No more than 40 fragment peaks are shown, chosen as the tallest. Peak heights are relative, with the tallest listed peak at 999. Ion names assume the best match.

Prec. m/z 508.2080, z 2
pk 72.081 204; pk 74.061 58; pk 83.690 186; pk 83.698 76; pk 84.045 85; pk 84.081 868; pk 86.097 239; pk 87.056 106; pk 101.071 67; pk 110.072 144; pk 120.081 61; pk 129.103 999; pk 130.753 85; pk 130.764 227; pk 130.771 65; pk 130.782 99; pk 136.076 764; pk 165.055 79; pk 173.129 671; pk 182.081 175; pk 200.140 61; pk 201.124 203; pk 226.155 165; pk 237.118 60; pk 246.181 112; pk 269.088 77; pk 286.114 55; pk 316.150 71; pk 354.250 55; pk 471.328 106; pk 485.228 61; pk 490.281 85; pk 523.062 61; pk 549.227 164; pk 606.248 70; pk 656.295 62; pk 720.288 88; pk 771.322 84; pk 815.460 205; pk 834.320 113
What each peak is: 182.081: y1+; 549.227: b5+; 606.248: b6+; 720.288: b7+; 485.228: b5-CH4SO+; 656.295: b7-CH4SO+; 87.056: immonium N; 136.076: immonium Y
Candidate: GRM[Oxidation]GMGNNY, probability 55%; GRMGM[Oxidation]GNNY, probability 45%
From protein: Heterogeneous nuclear ribonucleoprotein H3 (HNRNPH3, P31942)
Location: 300-308
Taxon: Homo sapiens
Observed mass: 1014.401 Da

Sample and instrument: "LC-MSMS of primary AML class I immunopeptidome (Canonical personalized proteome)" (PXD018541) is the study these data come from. Sample source (organism): Homo sapiens. Peptides analyzed as is, no protease digest. For these measurements the instrument was Q Exactive HF.